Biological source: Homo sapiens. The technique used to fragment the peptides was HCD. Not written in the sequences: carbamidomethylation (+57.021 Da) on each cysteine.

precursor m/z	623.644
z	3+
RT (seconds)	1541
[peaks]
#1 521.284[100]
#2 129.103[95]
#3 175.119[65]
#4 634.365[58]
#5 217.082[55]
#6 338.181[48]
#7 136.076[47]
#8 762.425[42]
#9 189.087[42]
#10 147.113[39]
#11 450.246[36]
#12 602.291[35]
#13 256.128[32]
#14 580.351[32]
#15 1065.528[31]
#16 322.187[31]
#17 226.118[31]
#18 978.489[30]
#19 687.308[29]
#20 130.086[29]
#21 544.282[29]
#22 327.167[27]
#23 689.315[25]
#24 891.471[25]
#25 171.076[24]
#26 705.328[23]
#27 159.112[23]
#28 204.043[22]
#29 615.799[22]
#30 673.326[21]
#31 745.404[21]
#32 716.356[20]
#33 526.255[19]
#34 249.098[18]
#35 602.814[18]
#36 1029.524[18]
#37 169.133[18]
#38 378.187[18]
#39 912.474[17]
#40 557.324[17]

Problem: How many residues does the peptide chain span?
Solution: A total of 16 residues.

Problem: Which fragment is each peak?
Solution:
y1 +R: 175.119
y2 +F: 322.187
y3 +Q: 450.246
y4 +A: 521.284
y5 +L: 634.365
y6 +Q: 762.425
y7 +E: 891.471
y8 +S: 978.489
y9 +S: 1065.528
b6: 705.328
y6-NH3: 745.404
b6-H2O: 687.308

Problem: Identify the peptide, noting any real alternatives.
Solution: CKESISVSSEQLAQFR - confident, 99%